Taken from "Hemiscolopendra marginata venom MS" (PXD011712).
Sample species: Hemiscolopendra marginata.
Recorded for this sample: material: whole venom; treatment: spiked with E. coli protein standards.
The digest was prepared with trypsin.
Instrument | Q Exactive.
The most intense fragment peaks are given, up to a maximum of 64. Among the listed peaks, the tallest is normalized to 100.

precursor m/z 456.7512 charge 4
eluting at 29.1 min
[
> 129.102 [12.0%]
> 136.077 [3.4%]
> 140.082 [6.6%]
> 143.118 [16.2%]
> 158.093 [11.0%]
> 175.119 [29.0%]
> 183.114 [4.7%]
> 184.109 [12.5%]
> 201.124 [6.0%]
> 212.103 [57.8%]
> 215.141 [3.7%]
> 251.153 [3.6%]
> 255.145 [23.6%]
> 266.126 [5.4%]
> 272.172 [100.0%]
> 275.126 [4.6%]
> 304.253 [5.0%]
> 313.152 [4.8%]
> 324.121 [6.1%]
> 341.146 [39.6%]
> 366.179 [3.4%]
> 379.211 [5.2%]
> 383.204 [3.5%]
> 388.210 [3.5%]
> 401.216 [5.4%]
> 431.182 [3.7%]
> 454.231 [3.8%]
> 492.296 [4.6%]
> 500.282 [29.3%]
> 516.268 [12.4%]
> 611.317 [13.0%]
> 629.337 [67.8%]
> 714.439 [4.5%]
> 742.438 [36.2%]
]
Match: LHHQLIPNEIEVEPR
ID confidence: very strong
Alternative assignments: -
Formula: C81H130N24O24 | Backbone bonds with an ion: 8 of 14 | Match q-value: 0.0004 | Observed mass: 1822.976 Da
Identified fragments: 158.09 (y1-NH3) | 175.12 (y1) | 184.11 (internal-PN-CO) | 212.10 (internal-PN) | 251.15 (b2) | 255.15 (y2-NH3) | 266.13 (internal-HQ) | 272.17 (y2) | 275.13 (internal-HH) | 341.15 (internal-PNE) | 379.21 (internal-HQL) | 383.20 (y3-H2O) | 388.21 (b3) | 401.22 (y3) | 454.23 (internal-IPNE) | 492.30 (internal-HQLI) | 500.28 (y4) | 516.27 (b4) | 611.32 (y5-H2O) | 714.44 (a6) | 742.44 (b6)